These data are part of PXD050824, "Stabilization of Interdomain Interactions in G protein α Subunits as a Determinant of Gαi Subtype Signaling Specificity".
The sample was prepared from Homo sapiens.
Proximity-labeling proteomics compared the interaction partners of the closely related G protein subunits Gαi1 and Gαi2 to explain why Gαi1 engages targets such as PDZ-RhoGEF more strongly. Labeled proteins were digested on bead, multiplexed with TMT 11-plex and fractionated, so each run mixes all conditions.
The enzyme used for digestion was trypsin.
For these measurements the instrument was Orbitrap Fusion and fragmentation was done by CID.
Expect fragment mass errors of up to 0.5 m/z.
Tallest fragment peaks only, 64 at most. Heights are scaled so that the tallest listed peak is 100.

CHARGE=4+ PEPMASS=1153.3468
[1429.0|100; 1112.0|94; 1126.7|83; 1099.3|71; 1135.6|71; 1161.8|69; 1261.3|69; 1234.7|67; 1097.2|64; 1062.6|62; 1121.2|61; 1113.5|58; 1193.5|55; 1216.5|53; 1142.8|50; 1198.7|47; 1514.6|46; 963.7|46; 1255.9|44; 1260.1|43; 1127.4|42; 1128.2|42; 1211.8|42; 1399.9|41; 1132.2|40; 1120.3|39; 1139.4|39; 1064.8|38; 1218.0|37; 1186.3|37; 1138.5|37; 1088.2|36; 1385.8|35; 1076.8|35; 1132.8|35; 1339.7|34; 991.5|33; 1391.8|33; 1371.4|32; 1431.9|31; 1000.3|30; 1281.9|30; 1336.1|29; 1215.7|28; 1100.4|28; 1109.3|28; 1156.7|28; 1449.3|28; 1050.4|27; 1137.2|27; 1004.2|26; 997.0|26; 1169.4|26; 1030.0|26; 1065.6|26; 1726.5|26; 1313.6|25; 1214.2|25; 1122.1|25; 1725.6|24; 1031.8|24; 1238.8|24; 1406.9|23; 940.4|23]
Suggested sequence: (+229.16)-GEELFTGVVPILVELDGDVN(+0.98)GHK(+229.16)FSVSGEGEGDATYGK(+229.16) [very weak]
Precursor neutral mass: 4609.358 Da
Ions assigned: 940.4 y7; 963.7 b7; 1126.7 y9; 1161.8 b9; 1238.8 y10-NH3; 1255.9 y10; 1261.3 b22²⁺; 1281.9 b33³⁺; 1336.1 y22²⁺; 1399.9 y12; 1514.6 y25²⁺; 1725.6 y29²⁺